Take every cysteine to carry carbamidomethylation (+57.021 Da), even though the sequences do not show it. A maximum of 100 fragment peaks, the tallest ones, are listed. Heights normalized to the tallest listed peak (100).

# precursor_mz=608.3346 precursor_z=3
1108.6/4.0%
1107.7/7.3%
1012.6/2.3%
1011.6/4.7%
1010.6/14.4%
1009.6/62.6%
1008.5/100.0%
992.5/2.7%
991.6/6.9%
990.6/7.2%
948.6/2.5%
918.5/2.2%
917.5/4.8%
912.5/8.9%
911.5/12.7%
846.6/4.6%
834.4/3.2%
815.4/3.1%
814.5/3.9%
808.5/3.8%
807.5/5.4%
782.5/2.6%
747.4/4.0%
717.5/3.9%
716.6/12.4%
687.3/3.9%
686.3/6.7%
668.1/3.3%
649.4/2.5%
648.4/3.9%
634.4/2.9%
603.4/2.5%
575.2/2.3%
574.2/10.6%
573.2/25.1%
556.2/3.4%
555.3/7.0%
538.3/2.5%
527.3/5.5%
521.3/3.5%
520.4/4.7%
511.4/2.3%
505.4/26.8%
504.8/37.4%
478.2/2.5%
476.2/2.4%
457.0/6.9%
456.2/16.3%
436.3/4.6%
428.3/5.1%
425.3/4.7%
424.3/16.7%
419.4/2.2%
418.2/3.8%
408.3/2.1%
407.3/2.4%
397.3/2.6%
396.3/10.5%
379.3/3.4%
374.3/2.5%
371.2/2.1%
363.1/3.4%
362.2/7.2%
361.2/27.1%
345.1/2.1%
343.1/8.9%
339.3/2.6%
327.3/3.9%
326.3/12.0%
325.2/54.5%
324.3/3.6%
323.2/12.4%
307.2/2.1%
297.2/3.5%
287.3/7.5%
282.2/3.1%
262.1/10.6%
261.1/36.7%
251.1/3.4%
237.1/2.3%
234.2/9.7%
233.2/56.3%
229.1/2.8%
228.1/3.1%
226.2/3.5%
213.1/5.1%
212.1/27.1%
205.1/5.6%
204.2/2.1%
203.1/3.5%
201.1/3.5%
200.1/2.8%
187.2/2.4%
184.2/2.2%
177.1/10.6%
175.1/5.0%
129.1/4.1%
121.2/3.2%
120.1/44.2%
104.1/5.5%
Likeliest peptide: LFMPNLVPPKIPDGER
Assignment confidence: 99%
Mods: none | Elemental formula: C84H135N21O22S | Theoretical neutral mass: 1821.9811 Da | Precursor mass error: +0.5 ppm | Share of listed intensity explained: 50% | Organism: Mus musculus | Measured neutral mass: 1821.982 Da | Order not fixed by the main ion series: L1-F2, P4-N5, G14-E15
Fragment ions:
175.1  y1
361.2  y3
476.2  y4
573.2  y5
686.3  y6
814.5  y7
911.5  y8
456.2  y8++
1008.5  y9
504.8  y9++
1107.7  y10
716.6  y13++
261.1  b2
603.4  b5
505.4  b9++
343.1  y3-H2O
555.3  y5-H2O
233.2  a2
104.1  M immonium
120.1  F immonium
362.2  y3 isotope
574.2  y5 isotope
687.3  y6 isotope
1108.6  y10 isotope

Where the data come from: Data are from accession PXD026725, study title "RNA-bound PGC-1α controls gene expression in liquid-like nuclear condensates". Species: Mus musculus. Proteins were cut into peptides with trypsin. Expect fragment mass errors of up to 0.5 m/z.